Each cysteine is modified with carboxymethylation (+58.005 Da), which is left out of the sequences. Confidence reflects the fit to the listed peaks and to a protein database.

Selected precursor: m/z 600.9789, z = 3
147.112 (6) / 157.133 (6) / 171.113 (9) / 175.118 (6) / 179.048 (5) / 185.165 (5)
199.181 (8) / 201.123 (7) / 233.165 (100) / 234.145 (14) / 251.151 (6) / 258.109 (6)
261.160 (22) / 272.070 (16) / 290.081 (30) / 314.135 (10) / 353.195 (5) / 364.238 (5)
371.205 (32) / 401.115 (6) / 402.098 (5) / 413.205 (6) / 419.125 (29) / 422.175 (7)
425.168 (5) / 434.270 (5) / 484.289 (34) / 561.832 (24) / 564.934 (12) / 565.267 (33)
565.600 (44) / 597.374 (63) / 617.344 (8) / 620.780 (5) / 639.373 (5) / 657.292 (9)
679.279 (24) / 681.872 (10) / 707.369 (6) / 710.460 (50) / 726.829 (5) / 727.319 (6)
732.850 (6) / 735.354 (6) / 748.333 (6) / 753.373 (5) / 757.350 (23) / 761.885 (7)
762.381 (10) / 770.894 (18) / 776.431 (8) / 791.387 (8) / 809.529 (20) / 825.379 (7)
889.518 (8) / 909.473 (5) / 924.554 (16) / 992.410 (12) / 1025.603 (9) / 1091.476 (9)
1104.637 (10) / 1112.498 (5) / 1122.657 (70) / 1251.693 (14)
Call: FICQEPTDVIIIHSK
How sure: very high
Elemental formula: C81H129N19O25S
Monoisotopic mass: 1799.9128 Da
Explained intensity: 71%
Precursor neutral mass: 1799.915 Da
Residues whose order the peaks leave open: F1-I2
Labelled peaks: 147.112 [y1], 233.165 [a2], 234.145 [y2], 251.151 [internal-IH], 258.109 [internal-QE], 261.160 [b2], 290.081 [internal-CQ], 314.135 [internal-PTD], 353.195 [y3-H2O], 364.238 [internal-IIH], 371.205 [y3], 401.115 [internal-CQE-H2O], 413.205 [internal-PTDV], 419.125 [internal-CQE], 422.175 [b3], 484.289 [y4], 561.832 [y10^2], 597.374 [y5], 617.344 [y11-H2O^2], 639.373 [internal-PTDVII], 679.279 [b5], 681.872 [y12-NH3^2], 710.460 [y6], 761.885 [y13-H2O^2], 762.381 [y13-NH3^2], 770.894 [y13^2], 809.529 [y7], 924.554 [y8], 992.410 [b8], 1025.603 [y9], 1091.476 [b9], 1104.637 [y10-H2O], 1122.657 [y10], 1251.693 [y11]

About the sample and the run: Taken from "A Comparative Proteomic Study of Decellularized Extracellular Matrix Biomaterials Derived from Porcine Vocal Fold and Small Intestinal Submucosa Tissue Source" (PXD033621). Species sampled: Sus scrofa. The enzyme used for digestion was trypsin. The instrument was Orbitrap Fusion.